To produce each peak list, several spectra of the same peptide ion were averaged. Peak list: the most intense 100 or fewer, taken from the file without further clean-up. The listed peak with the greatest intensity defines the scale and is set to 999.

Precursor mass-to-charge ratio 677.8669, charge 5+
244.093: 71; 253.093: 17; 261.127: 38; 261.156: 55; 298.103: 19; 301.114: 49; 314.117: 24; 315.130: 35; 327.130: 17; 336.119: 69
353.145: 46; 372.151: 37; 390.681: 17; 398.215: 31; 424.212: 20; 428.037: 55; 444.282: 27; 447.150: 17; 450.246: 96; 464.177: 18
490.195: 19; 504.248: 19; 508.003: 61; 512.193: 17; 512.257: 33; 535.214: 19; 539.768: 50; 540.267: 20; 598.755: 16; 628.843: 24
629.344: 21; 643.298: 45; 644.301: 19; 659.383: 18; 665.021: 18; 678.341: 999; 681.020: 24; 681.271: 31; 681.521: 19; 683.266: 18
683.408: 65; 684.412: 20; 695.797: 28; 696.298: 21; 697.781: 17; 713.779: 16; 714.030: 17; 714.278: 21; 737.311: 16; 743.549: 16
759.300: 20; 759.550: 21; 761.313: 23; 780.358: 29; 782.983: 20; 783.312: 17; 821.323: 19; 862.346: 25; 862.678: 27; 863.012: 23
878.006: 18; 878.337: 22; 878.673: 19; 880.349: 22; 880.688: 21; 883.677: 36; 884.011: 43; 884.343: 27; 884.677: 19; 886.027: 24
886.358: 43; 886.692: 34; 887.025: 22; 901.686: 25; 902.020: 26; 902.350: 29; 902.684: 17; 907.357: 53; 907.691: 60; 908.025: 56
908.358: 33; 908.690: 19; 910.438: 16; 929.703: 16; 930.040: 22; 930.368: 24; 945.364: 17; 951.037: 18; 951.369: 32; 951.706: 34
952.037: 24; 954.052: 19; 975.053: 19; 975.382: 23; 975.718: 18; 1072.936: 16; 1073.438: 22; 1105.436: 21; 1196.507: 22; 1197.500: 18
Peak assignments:
261.156 → y(3) +GGK
398.215 → y(4) +H
512.257 → y(5) +N
643.298 → y(6) +M
780.358 → y(7) +H
390.681 → y(7)^2
1196.507 → y(11)
598.755 → y(11)^2
695.797 → y(13)^2 +GH
761.313 → y(14)^2 +M
883.677 → y(24)^3
907.357 → y(25)^3 +A
951.037 → y(26)^3 +M
336.119 → b(3) +YGD
464.177 → b(4) +Q
535.214 → b(5) +A
447.150 → b(4)-17
301.114 → GDQ internal
315.130 → DQA internal
372.151 → GDQA internal
644.301 → y(6) M+1
696.298 → y(13)^2 M+1
884.011 → y(24)^3 M+1
884.343 → y(24)^3 M+2
884.677 → y(24)^3 M+3
907.691 → y(25)^3 M+1
908.025 → y(25)^3 M+2
908.358 → y(25)^3 M+3
951.369 → y(26)^3 M+1
951.706 → y(26)^3 M+2
952.037 → y(26)^3 M+3
1197.500 → y(11) M+1
Hits:
1. YGDQAMAGMDHSQM(ox)MGHMGHGNMNHMNHGGK (confidence 25%)
2. YGDQAMAGMDHSQMM(ox)GHMGHGNMNHMNHGGK (confidence 20%)
3. YGDQAMAGM(ox)DHSQMMGHMGHGNMNHMNHGGK (confidence 20%)
4. YGDQAMAGMDHSQMMGHM(ox)GHGNMNHMNHGGK (confidence 15%)
Protein: Multicopper oxidase CueO (cueO, P36649) | Residues: 371-401 | Taxon: Escherichia coli

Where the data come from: Organism(s): Escherichia coli. Precursor fragmentation: HCD.